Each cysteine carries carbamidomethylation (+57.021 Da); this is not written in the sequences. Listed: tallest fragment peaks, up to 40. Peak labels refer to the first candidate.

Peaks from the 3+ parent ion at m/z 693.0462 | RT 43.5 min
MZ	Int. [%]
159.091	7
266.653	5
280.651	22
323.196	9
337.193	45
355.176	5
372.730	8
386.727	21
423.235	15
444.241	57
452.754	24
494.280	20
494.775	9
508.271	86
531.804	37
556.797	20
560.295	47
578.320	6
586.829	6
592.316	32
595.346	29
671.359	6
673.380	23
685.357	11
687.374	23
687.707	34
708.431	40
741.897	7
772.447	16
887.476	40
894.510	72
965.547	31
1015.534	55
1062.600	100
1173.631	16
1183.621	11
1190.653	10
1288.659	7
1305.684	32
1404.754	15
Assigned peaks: nothing assigned
Top hit: none found

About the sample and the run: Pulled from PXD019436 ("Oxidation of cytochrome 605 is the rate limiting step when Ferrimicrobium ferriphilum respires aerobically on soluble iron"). Sample from Ferrimicrobium acidiphilum DSM 19497. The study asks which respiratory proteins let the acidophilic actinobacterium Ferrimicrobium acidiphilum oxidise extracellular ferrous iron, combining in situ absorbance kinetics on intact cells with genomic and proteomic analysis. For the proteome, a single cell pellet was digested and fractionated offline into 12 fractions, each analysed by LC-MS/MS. Sample conditions: strain: DSM 19497; material: cells. The peptides result from digestion with trypsin. Precursors were fragmented using HCD; instrument: Orbitrap Fusion.